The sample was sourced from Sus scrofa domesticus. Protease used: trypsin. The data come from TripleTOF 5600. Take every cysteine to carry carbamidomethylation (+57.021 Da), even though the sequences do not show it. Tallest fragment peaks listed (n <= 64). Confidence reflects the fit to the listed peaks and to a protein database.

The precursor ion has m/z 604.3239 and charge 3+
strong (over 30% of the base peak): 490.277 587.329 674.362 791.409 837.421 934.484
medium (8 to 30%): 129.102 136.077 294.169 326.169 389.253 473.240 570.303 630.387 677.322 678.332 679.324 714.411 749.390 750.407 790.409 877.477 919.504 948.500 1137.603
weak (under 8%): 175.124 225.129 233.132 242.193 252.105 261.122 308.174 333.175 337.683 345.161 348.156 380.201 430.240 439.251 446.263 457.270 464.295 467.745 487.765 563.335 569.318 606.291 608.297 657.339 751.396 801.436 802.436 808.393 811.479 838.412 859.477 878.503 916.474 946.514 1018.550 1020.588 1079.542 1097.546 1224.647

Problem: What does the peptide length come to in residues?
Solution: Its length is 15 residues.

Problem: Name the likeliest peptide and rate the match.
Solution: LKFPIDYPYSPPAFR - 98%

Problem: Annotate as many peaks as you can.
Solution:
* 136.08 = immonium Y
* 261.12 = int. YP
* 294.17 = y5++
* 326.17 = int. PID
* 337.68 = y6++
* 348.16 = int. PYS
* 389.25 = b3
* 430.24 = b7-H2O++
* 439.25 = b7++
* 467.75 = y8++
* 473.24 = int. FPID
* 487.77 = b8++
* 490.28 = y4
* 570.30 = y5-NH3
* 587.33 = y5
* 657.34 = y6-NH3
* 674.36 = y6
* 714.41 = b6
* 837.42 = y7
* 859.48 = b7-H2O
* 877.48 = b7
* 916.47 = y8-H2O
* 934.48 = y8
* 1079.54 = y9-H2O
* 1097.55 = y9
* 1137.60 = b9
* 1224.65 = b10

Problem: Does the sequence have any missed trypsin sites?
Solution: Cleavage did not occur after K2; the total is 1.